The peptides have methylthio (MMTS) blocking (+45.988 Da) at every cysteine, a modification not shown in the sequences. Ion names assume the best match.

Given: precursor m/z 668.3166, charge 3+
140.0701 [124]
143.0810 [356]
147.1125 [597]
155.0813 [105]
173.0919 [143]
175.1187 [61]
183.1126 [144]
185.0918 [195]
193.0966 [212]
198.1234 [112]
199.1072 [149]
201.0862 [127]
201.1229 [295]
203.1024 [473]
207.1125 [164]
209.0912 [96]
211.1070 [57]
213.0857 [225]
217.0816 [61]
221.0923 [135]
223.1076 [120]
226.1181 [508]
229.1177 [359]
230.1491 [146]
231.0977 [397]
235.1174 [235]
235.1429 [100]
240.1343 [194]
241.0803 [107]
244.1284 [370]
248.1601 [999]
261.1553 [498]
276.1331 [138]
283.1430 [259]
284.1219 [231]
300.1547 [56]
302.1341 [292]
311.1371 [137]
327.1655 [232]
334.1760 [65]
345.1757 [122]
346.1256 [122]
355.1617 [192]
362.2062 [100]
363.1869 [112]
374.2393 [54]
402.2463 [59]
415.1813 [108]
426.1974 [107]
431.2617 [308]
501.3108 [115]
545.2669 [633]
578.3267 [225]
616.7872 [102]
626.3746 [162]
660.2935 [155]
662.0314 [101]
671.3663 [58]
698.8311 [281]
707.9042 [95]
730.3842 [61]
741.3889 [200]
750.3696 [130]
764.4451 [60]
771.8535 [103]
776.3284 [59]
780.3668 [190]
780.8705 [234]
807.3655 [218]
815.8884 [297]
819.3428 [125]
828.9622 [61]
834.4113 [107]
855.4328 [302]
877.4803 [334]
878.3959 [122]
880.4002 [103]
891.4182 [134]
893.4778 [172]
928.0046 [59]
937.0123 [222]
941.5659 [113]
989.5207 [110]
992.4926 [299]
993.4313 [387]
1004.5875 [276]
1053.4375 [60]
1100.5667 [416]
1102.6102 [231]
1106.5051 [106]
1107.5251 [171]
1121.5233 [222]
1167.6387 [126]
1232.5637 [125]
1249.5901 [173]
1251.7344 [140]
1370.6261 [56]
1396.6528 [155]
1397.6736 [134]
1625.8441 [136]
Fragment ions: 143.0810 -> b2, 147.1125 -> y1, 226.1181 -> b3-H2O, 244.1284 -> b3, 261.1553 -> y2, 284.1219 -> int(ATE-H2O), 302.1341 -> int(ATE), 355.1617 -> b4-H2O, 374.2393 -> y3, 426.1974 -> b5-H2O, 431.2617 -> y4, 578.3267 -> y5, 616.7872 -> y10-NH3 2+, 698.8311 -> y11 2+, 741.3889 -> y6, 771.8535 -> y12-NH3 2+, 780.3668 -> y12 2+, 780.8705 -> y12 2+ isotope, 807.3655 -> y13-NH3 2+, 815.8884 -> y13 2+, 855.4328 -> y7, 880.4002 -> y14 2+, 992.4926 -> y8, 993.4313 -> b9-H2O, 1121.5233 -> y9, 1232.5637 -> y10-NH3, 1249.5901 -> y10, 1396.6528 -> y11
Candidate: AATEAYFQEHNYFGLNK
Posterior probability: 99%
PTMs: none; Formula: C92H127N23O28; Intensity explained: 37%; Cleavages seen: 15 of 16; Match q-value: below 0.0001; Protein: UDP-N-acetylglucosamine pyrophosphorylase (QRI1, P43123); Taxon: Saccharomyces cerevisiae; Residues whose order the peaks leave open: none

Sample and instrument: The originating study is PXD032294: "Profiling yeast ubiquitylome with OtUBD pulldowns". The analysed material came from Saccharomyces cerevisiae. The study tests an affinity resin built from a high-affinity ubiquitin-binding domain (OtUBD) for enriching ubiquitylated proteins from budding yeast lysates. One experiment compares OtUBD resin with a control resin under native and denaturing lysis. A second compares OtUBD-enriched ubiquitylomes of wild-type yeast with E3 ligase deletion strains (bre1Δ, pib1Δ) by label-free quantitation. Experimental condition: material: whole cell lysate, affinity pulldown eluate; medium: YPD; time: mid-exponential phase. The protein sample was treated with trypsin for digestion. Note that the instrument was Q Exactive.